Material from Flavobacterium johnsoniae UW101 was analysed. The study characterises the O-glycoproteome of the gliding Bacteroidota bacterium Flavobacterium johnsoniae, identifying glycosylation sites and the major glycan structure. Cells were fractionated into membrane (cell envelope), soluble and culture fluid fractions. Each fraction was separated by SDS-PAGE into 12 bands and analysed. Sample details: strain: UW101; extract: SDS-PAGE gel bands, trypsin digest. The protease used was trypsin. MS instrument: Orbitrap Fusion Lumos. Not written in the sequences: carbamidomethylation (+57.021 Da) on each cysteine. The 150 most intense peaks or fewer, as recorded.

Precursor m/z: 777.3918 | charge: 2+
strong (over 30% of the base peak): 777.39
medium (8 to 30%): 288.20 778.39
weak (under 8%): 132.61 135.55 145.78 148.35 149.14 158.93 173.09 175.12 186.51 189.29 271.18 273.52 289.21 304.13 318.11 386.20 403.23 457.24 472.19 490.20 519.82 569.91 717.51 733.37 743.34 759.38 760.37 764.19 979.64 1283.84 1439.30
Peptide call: QKEFTAHASHELR, probability 0.85
Modified residues: none | Formula: C67H104N22O21 | Theoretical neutral mass: 1552.7746 Da | Precursor mass error: -3.6 ppm | Source protein: histidine kinase (Fjoh_2734, A5FGB2) | Position in protein: 233-245 | Taxon: Flavobacterium johnsoniae
Ion assignments:
- y1, 175.12
- y2, 288.20
- b3, 386.20
- y2-NH3, 271.18
- p(2+), 777.39
- int. TA, 173.09
- y2+i, 289.21